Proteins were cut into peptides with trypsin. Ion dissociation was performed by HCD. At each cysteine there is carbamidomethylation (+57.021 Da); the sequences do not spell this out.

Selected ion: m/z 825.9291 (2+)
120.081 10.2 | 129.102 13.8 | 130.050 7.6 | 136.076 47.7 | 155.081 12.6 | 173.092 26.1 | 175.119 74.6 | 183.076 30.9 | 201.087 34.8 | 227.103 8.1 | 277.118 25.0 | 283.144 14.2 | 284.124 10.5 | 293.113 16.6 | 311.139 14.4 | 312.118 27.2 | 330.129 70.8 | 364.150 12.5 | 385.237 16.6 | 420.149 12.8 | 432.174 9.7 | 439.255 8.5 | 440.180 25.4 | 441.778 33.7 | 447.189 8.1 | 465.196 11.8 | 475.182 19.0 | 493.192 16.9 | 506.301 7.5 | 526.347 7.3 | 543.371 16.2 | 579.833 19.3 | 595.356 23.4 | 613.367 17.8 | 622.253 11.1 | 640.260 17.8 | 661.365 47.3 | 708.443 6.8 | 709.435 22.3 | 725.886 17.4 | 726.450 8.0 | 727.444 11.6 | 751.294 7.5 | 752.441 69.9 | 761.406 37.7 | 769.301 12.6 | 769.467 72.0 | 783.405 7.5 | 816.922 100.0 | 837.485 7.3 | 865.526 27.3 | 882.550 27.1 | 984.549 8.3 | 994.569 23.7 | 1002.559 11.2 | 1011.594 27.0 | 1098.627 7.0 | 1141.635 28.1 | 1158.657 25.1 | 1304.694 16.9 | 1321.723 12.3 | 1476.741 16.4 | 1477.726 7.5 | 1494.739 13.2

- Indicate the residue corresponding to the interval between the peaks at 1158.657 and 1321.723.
  A difference of 163.066 is observed; it matches tyrosine (Y), residue mass 163.063.

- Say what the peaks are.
  175.119 y1 +R | 543.371 y4 +LVR | 769.467 y6 +PE | 385.237 y6^2 | 882.550 y7 +L | 441.778 y7^2 | 1011.594 y8 +E | 506.301 y8^2 | 1158.657 y9 +F | 579.833 y9^2 | 1321.723 y10 +Y | 661.365 y10^2 | 725.886 y11^2 +E | 761.406 y12^2 +A | 201.087 b2 +EA | 330.129 b3 +E | 493.192 b4 +Y | 640.260 b5 +F | 769.301 b6 +E | 1476.741 b12 | 526.347 y4-NH3 | 752.441 y6-NH3 | 865.526 y7-NH3 | 994.569 y8-NH3 | 1141.635 y9-NH3 | 1304.694 y10-NH3 | 183.076 b2-H2O | 312.118 b3-H2O | 475.182 b4-H2O | 622.253 b5-H2O | 751.294 b6-H2O | 173.092 a2 | 465.196 a4 | 816.922 precursor-H2O^2 | 227.103 PE internal | 277.118 FE internal | 283.144 YF-CO internal | 293.113 EY internal | 311.139 YF internal | 364.150 AEY internal | 439.255 PELV internal | 440.180 EYF internal | 595.356 PELVR internal | 120.081 imm F | 136.076 imm Y

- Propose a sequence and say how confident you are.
  EAEYFELPELVRR
Chance of being right: 99%

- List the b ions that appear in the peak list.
  b2, b3, b4, b5, b6 and b12.

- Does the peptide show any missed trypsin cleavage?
  1 missed: after R12.